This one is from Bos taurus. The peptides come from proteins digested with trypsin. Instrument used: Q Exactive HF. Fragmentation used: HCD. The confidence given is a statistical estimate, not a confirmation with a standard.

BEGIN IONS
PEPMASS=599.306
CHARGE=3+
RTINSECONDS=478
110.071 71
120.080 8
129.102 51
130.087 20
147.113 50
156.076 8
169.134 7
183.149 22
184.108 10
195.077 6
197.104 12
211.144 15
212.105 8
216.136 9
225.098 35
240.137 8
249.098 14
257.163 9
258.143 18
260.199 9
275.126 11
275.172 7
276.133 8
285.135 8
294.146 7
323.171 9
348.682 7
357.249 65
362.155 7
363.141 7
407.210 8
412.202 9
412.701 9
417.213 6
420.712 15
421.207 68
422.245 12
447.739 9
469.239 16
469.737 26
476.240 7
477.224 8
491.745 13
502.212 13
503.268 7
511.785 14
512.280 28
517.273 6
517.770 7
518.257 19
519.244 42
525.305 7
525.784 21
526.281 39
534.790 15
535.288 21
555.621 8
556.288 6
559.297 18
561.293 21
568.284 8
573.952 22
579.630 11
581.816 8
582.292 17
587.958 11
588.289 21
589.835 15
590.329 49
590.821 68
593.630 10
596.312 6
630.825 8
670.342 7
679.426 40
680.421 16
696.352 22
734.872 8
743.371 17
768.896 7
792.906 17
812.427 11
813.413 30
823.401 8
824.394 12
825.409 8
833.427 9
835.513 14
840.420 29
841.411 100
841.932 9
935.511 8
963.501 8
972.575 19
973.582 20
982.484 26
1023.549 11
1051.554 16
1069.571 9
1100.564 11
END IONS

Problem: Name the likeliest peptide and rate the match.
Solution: {"NPVERPGNVHHHFQK": 0.99}

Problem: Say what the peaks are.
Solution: 110.07 (immonium H) | 120.08 (immonium F) | 129.10 (y1-H2O) | 130.09 (y1-NH3) | 147.11 (y1) | 184.11 (a2) | 195.08 (b2-NH3) | 212.11 (b2) | 257.16 (y2-H2O) | 258.14 (y2-NH3) | 275.17 (y2) | 294.15 (b3-NH3) | 348.68 (y5++) | 417.21 (y6++) | 422.25 (y3) | 559.30 (y4) | 561.29 (y14+++) | 593.63 (precursor-NH3+++) | 596.31 (b5) | 670.34 (y11-NH3++) | 696.35 (y5) | 734.87 (y12-NH3++) | 743.37 (y12++) | 792.91 (y13++) | 825.41 (b14++) | 833.43 (y6) | 935.51 (a9) | 963.50 (b9) | 1100.56 (b10)